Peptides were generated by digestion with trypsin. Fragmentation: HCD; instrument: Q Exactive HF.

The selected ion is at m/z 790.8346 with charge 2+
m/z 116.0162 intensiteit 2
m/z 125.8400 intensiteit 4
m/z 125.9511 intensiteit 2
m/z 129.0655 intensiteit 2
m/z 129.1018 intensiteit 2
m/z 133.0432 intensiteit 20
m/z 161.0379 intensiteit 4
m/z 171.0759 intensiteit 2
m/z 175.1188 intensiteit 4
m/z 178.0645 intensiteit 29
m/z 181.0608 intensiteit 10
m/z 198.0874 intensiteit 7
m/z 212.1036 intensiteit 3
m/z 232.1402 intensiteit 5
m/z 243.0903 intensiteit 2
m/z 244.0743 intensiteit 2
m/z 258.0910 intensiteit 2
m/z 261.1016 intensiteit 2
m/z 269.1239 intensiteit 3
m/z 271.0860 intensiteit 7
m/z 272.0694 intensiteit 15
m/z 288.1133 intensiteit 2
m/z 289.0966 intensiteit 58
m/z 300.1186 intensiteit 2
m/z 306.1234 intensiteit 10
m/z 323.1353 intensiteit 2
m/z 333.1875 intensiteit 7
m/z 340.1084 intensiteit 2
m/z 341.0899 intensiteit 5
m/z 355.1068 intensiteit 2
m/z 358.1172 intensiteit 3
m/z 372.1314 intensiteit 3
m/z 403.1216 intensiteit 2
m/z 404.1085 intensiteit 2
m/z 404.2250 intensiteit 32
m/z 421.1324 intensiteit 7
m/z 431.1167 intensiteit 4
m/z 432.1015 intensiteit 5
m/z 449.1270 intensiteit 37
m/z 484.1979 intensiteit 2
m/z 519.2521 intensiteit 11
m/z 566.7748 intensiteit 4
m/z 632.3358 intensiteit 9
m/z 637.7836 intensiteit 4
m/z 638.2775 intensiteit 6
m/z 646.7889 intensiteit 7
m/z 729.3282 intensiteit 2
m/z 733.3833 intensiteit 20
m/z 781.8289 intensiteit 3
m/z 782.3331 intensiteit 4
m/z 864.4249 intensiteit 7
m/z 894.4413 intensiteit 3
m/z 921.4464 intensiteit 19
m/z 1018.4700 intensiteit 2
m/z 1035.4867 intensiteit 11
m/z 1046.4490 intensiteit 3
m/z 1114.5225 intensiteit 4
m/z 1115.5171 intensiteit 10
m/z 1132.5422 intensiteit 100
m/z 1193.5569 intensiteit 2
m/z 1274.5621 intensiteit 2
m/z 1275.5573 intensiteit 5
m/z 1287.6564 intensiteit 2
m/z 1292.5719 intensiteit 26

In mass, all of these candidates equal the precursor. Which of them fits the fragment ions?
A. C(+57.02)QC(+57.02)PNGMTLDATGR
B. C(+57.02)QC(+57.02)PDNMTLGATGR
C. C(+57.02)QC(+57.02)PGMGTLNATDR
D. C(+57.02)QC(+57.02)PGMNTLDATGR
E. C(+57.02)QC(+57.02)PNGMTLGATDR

(A)
Matches (b and y ions) = 16 for A, 11 for B, 8 for C, 14 for D and 13 for E.

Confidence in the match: firm
Interpreted peaks:
175.1188 y(1)
232.1402 y(2)
333.1875 y(3)
404.2250 y(4)
519.2521 y(5)
632.3358 y(6)
733.3833 y(7)
864.4249 y(8)
921.4464 y(9)
1035.4867 y(10)
1132.5422 y(11)
566.7748 y(11)^2
1292.5719 y(12)
646.7889 y(12)^2
289.0966 b(2)
449.1270 b(3)
1018.4700 y(10)-NH3
1114.5225 y(11)-H2O
1115.5171 y(11)-NH3
1274.5621 y(12)-H2O
637.7836 y(12)-H2O^2
638.2775 y(12)-NH3^2
271.0860 b(2)-H2O
272.0694 b(2)-NH3
431.1167 b(3)-H2O
432.1015 b(3)-NH3
133.0432 a(1)
261.1016 a(2)
421.1324 a(3)
781.8289 parent-H2O^2
212.1036 internal-PN
258.0910 internal-C(+57.02)P
269.1239 internal-PNG
372.1314 internal-C(+57.02)PN
782.3331 parent-H2O^2 iso1